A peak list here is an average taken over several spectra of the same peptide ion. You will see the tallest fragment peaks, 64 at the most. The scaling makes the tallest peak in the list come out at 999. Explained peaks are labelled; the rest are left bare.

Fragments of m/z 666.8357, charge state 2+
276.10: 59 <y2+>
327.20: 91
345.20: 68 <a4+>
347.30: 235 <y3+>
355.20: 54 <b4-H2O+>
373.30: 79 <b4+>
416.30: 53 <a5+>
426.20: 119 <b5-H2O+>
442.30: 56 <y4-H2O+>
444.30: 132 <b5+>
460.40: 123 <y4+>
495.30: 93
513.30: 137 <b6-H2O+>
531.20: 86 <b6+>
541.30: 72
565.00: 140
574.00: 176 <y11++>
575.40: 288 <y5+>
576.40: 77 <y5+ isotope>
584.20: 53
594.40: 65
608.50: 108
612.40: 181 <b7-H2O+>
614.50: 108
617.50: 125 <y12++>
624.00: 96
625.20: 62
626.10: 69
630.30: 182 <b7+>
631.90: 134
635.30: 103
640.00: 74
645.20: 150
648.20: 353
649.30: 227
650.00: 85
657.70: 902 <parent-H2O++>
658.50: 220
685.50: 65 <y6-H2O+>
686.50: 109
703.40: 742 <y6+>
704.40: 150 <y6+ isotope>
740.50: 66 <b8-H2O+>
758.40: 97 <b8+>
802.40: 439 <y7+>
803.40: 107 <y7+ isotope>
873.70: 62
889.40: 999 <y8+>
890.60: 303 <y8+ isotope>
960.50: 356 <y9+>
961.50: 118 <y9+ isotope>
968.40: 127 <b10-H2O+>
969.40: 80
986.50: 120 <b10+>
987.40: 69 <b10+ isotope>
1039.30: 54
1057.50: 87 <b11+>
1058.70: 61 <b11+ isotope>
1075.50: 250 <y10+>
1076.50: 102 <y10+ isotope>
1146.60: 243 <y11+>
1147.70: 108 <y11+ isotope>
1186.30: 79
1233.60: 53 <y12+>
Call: VSADASVQDIAEK 0.99
Formula: C55H93N15O23 | Intensity explained: 74% | Cleavages seen: 11 of 12 | Source protein: General negative regulator of transcription subunit 3 (not3, O13870) | Residues: 276-288 | Order taken from the database: E12-K13

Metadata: Derived from Schizosaccharomyces pombe. Fragmented by CID. MS2 resolution: low (0.5 m/z tolerance).